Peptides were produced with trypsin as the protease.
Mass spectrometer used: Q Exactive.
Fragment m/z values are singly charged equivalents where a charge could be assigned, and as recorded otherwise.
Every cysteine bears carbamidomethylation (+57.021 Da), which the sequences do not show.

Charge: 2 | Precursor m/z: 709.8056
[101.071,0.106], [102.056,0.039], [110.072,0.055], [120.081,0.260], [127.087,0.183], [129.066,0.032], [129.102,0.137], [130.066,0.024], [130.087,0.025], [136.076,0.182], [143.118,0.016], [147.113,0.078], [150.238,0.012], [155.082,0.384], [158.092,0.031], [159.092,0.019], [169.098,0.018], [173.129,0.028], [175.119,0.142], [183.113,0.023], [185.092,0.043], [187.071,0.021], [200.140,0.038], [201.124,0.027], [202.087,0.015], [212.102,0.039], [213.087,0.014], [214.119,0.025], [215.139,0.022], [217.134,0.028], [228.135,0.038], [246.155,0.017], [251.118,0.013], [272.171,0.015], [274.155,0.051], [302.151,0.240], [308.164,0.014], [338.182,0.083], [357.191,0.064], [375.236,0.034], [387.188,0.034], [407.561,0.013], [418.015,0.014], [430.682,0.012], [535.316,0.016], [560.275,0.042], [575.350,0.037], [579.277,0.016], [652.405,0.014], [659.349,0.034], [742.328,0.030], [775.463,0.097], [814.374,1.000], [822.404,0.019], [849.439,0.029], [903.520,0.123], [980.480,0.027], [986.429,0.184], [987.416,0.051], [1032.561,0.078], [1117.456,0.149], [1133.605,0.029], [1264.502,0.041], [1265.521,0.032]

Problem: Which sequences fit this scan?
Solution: GPFMGDPSYEYR - very high

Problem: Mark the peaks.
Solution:
102.06 immonium E
120.08 immonium F
127.09 a2
136.08 immonium Y
155.08 b2
158.09 y1-NH3
175.12 y1
185.09 int PS
213.09 int DP
274.16 a3
302.15 b3
338.18 y2
814.37 y6
986.43 y8
1117.46 y9

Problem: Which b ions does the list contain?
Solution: b2 and b3.